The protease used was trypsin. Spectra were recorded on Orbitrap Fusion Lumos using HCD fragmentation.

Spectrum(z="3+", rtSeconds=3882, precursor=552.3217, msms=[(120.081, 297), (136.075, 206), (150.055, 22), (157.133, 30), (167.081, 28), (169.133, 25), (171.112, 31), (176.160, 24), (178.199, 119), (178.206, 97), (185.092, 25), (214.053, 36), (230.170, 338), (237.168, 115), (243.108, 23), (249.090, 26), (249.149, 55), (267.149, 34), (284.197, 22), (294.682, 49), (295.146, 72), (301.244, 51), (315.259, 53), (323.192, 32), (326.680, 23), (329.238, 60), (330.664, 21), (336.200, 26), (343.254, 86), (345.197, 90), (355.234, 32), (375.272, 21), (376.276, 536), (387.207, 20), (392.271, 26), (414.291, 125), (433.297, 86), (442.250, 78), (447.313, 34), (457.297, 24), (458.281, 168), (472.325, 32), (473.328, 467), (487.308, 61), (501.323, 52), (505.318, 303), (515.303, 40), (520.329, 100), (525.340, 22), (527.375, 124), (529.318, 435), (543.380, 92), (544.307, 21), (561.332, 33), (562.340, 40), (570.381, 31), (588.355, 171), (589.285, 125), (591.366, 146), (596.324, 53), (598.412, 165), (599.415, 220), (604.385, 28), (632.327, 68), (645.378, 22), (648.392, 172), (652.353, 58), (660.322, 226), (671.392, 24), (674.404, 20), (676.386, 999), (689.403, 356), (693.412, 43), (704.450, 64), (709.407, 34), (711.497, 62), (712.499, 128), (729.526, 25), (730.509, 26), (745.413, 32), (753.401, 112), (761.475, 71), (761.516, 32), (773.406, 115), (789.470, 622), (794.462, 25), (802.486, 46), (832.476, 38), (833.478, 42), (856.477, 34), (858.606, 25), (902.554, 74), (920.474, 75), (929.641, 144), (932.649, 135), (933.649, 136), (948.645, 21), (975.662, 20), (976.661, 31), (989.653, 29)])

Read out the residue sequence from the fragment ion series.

In neutral form, the 3+ precursor at m/z 552.3217 has a mass of 1653.943 Da.

y series, read from the C-terminus, starting from water plus a proton (19.018):
y1 376.276: +357.258 = K(+229.16)
y2 505.318: +129.042 = E
y3 652.353: +147.035 = M(+15.99)
y4 753.401: +101.048 = T
From the last y ion to the whole peptide (MH+): 901.55 = unidentified residues

The b series is read from the N-terminus and starts from a proton (1.007):
b1 329.238: +328.231 = V with the terminal +229.16
b2 458.281: +129.043 = E
b3 529.318: +71.037 = A
b4 676.386: +147.068 = F
b5 789.470: +113.084 = L/I
b6 902.554: +113.084 = L/I

The matched sequence, (tmt)-VEAFLITM(ox)EK(tmt), has a theoretical mass of 1653.942 Da. The mass differences alone cannot distinguish L from I.

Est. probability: 0.99
Annotation: 376.28 (y1 +K(tmt)) | 505.32 (y2 +E) | 652.35 (y3 +M(ox)) | 326.68 (y3 2+) | 753.40 (y4 +T) | 329.24 (b1 +(tmt)-V) | 458.28 (b2 +E) | 529.32 (b3 +A) | 676.39 (b4 +F) | 789.47 (b5 +L) | 902.55 (b6 +I) | 487.31 (y2-H2O) | 588.36 (y3-CH4SO) | 294.68 (y3-CH4SO 2+) | 689.40 (y4-CH4SO) | 802.49 (y5-CH4SO) | 301.24 (a1) | 501.32 (a3) | 648.39 (a4) | 761.48 (a5) | 120.08 (imm(F)) | 230.17 (cleaved tag)
Likely interfering peptide: (tmt)-DPM(ox)AIFFTSGTTGYPK(tmt), 4+, precursor 552.54. Ions: 442.25 (b2) | 473.33 (y2) | 589.29 (b3) | 660.32 (b4) | 693.41 (y4) | 773.41 (b5) | 794.46 (y5) | 920.47 (b6)